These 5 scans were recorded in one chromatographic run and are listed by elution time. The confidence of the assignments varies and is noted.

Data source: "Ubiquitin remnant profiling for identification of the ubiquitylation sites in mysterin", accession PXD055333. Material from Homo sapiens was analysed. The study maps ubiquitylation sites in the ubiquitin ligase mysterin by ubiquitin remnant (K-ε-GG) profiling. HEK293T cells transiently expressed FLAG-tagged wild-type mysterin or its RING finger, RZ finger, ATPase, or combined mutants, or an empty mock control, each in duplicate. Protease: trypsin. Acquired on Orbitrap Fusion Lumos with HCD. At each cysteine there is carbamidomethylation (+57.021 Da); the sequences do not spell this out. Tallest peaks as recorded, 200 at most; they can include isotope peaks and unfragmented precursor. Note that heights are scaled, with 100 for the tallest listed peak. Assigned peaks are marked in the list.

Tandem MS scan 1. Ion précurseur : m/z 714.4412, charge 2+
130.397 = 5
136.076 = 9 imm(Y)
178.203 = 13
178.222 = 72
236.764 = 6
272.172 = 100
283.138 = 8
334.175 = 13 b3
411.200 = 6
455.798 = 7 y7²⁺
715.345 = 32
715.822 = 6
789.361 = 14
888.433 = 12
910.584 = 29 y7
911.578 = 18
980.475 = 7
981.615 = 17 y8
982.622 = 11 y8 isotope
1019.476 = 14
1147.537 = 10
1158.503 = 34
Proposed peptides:
#1 AVYIAPLK[+114.0429]ALVR | 90%
Precursor error: +1.3 ppm; Intensity explained: 19%

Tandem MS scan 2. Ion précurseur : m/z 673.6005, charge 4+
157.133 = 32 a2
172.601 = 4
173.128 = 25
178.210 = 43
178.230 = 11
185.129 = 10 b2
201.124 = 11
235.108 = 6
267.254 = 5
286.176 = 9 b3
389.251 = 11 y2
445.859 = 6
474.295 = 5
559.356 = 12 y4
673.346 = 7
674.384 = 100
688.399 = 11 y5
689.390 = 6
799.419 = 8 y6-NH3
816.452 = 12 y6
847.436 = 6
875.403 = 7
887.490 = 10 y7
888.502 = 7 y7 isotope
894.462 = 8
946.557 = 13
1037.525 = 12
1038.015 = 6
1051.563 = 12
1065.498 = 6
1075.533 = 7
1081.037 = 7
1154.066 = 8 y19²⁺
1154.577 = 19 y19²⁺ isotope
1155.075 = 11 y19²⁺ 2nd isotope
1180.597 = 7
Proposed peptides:
#1 AITVFSPDGHLFQVEYAQEAVK[+114.0429]K | 90%
Precursor error: +0.9 ppm; Intensity explained: 33%

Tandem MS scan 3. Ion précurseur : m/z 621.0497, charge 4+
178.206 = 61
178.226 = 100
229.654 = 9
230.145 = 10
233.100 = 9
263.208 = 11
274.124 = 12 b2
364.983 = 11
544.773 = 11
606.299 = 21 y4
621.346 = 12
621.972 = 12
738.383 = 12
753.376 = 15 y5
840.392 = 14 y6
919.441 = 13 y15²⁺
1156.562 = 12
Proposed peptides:
#1 LCSSPVSMVHLADMLSFCGK[+114.0429]K | 85%
#2 LCSSPVSMVHLADMLSFCGKK[+114.0429] | 5%
Precursor error: +0.5 ppm; Intensity explained: 22%

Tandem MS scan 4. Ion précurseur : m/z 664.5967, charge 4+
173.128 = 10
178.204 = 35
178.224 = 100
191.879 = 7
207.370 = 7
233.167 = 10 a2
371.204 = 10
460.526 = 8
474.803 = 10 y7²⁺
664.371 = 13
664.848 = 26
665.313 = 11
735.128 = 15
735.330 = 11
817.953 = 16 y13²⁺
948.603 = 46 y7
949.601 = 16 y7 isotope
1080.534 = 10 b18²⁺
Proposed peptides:
#1 FLDGNEMTLADCNLLPK[+114.0429]LHIVK | 50%
#2 FLDGNEMTLADCNLLPKLHIVK[+114.0429] | 5%
#3 anything else | 45%

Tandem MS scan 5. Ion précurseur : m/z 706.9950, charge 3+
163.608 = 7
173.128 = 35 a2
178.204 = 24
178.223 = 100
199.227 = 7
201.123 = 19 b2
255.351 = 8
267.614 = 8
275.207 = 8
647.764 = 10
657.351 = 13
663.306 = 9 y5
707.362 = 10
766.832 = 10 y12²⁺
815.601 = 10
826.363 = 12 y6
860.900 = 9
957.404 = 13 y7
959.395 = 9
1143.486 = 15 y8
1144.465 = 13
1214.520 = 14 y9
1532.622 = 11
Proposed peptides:
#1 SLVTWGNFAWMYYHMGR | 90%
Precursor error: +1.3 ppm; Intensity explained: 34%